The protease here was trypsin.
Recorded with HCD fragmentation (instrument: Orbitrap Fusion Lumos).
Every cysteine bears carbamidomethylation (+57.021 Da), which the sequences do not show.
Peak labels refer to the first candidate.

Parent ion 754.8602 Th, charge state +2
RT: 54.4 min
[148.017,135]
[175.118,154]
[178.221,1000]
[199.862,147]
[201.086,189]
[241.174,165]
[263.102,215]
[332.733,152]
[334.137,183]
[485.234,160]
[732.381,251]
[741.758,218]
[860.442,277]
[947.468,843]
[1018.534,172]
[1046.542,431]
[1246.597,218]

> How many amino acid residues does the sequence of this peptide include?
Number of residues: 11.

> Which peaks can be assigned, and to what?
175.118	y(1)
201.086	internal AE
263.102	b(2)
334.137	b(3)
732.381	y(4)
860.442	y(5)
947.468	y(6)
1046.542	y(7)
1246.597	y(9)

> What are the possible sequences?
1. FDAEVSQWK[+114.0429]ER (99%)

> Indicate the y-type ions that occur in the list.
y1, y4, y5, y6, y7 and y9.